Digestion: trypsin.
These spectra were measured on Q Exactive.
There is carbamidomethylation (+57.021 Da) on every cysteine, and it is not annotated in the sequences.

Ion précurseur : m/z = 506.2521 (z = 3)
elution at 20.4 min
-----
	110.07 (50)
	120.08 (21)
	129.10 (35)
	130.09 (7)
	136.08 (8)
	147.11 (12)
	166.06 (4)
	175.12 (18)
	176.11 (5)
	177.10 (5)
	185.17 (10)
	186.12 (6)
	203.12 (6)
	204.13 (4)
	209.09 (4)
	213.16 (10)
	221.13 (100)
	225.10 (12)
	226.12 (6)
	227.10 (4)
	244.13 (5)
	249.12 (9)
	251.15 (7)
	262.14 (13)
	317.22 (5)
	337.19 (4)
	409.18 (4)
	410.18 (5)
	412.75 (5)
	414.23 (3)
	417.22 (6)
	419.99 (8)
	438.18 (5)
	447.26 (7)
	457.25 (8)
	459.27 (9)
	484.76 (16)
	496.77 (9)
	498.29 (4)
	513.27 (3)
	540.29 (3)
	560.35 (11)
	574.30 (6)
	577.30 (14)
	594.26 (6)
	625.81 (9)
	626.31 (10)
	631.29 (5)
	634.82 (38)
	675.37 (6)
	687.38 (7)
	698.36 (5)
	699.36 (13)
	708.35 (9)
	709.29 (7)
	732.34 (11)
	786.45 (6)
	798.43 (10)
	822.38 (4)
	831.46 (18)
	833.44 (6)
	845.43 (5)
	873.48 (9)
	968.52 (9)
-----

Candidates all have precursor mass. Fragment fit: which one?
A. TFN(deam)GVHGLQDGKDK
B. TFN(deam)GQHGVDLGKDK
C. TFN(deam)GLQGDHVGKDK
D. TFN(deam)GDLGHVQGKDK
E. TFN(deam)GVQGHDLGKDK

Pick B, TFN(deam)GQHGVDLGKDK. Matches among the b and y ions: 7 for A, 12 for B, 7 for C, 7 for D and 9 for E.

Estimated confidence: 0.99
Assigned peaks: y1 at 147.11, y2 at 262.14, y4 at 447.26, y5 at 560.35, y6 at 675.37, y8 at 831.46, y9 at 968.52, y9²⁺ at 484.76, y11²⁺ at 577.30, y12²⁺ at 634.82, y13²⁺ at 708.35, b2 at 249.12, y1-H2O at 129.10, y1-NH3 at 130.09, y2-H2O at 244.13, y12-H2O²⁺ at 625.81, y12-NH3²⁺ at 626.31, a2 at 221.13, GK internal at 186.12, HGVD internal at 409.18, DLGK internal at 414.23, imm. H at 110.07, imm. F at 120.08